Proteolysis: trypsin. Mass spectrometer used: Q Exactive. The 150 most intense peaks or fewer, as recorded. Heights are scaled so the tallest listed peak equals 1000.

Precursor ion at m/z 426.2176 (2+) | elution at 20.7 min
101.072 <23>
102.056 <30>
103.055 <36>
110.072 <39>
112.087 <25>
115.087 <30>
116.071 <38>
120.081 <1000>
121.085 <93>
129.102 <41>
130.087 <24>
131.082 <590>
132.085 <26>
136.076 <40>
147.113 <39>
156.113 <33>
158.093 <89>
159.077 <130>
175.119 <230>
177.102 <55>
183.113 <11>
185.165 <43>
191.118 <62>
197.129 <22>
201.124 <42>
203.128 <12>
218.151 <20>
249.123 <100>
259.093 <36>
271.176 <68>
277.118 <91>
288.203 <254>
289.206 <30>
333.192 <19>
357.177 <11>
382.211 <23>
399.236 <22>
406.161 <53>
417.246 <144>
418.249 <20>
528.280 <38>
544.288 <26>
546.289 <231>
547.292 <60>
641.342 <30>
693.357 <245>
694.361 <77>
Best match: SAFEELR (confident, 99%)
Calculated mass: 850.4185 Da
Mass error: +2.5 ppm
Measured neutral mass: 850.421 Da
Cleavage: one end was not made by the enzyme
Annotation: 102.056 (imm E), 112.087 (imm R-NH3), 120.081 (imm F), 121.085 (imm F M+1), 131.082 (a2), 132.085 (a2 M+1), 158.093 (y1-NH3), 159.077 (b2), 175.119 (y1), 249.123 (internal FE-CO), 259.093 (internal EE), 271.176 (y2-NH3), 277.118 (internal FE), 288.203 (y2), 289.206 (y2 M+1), 399.236 (y3-H2O), 406.161 (internal FEE), 417.246 (y3), 418.249 (y3 M+1), 528.280 (y4-H2O), 546.289 (y4), 547.292 (y4 M+1), 693.357 (y5), 694.361 (y5 M+1)